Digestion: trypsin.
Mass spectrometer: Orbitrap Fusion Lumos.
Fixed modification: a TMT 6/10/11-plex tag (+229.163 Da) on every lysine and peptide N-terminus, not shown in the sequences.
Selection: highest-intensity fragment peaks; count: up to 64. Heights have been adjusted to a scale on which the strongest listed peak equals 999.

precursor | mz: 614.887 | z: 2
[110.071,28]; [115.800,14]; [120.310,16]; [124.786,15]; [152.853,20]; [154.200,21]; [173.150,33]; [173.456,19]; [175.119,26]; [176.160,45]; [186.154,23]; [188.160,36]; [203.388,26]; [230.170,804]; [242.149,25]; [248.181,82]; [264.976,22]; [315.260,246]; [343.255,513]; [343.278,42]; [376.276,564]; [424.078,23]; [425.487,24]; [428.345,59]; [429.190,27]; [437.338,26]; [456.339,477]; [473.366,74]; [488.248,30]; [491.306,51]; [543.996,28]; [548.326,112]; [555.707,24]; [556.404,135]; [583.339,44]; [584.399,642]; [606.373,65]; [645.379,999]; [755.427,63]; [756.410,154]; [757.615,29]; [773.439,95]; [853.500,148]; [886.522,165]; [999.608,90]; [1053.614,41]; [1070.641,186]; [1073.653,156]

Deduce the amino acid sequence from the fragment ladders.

The neutral mass of the precursor (m/z 614.887, 2+) is 1227.759 Da.

y series, C-terminal end first, starting from the mass of water plus a proton (19.018):
y1 376.276: +357.258 = K(+229.16)
y2 491.306: +115.030 = D
y3 548.326: +57.020 = G
y4 645.379: +97.053 = P
y5 773.439: +128.060 = Q
y6 886.522: +113.083 = L/I
Last y ion to MH+: 342.24 = L/I with the terminal +229.16

b ions: N-terminus first, starting mass one proton (1.007):
b1 343.255: +342.248 = L/I with the terminal +229.16
b2 456.339: +113.084 = L/I
b3 584.399: +128.060 = Q
b? 853.500: +269.101 = an unread stretch
MH+ - H2O - last b ion: 357.26 = K(+229.16)

Record: peptide LLQPGDK, matched; mass 1227.759 Da, calculated. The ladders do not distinguish L from I.

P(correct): 98%
Labelled peaks: 230.170: cleaved tag, 242.149: LQ internal, 315.260: a1, 343.255: b1, 376.276: y1, 428.345: a2, 456.339: b2, 491.306: y2, 548.326: y3, 556.404: a3, 584.399: b3, 606.373: p-NH3²⁺, 645.379: y4, 755.427: y5-H2O, 756.410: y5-NH3, 773.439: y5, 853.500: b6, 886.522: y6